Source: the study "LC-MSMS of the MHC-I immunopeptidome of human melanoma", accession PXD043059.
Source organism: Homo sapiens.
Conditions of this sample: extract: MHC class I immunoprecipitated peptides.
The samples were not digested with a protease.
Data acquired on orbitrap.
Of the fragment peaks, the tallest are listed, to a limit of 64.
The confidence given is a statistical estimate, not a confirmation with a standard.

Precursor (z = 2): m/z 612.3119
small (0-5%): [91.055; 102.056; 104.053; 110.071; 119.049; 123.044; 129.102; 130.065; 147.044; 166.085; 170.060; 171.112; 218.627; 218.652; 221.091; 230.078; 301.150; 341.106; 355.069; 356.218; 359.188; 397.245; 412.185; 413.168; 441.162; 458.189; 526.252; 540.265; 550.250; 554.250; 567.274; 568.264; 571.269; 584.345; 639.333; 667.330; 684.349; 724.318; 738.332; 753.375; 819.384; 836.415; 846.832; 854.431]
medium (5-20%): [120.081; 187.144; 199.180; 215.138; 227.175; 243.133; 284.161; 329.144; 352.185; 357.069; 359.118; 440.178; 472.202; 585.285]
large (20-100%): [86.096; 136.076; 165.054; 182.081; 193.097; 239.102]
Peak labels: y1+ +Y 182.081; y2+ +G 239.102; y3+ +L 352.185; y5+ +ST 540.265; y6+ +V 639.333; b2+ +LL 227.175; b3+ +E 356.218; b5+ +ND 585.285; b6+ +V 684.349; y2-H2O+ 221.091; b5-H2O+ 567.274; b5-NH3+ 568.264; b6-NH3+ 667.330; b7-H2O+ 753.375; b8-H2O+ 854.431; a2+ 199.180; internal-LG 171.112; internal-TL-CO 187.144; internal-TL 215.138; internal-ND 230.078; internal-LE 243.133; internal-NDV 329.144; internal-END-H2O 341.106; internal-END 359.118; internal-ENDV 458.189; internal-LEND 472.202; immonium L/I 86.096; immonium E 102.056; immonium Y 136.076
ID: LLENDVSTLGY
Reliability: almost certain
Molecular formula: C54H86N12O20 | Precursor mass error: +0.9 ppm | Share of listed intensity explained: 72% | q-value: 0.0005 | Protein match: E3 ubiquitin-protein ligase HUWE1 (HUWE1, Q7Z6Z7) | Protein positions: 4160-4170 | Taxon: Homo sapiens | Observed mass: 1222.609 Da | Residues the ladder does not order: N4-D5, S7-T8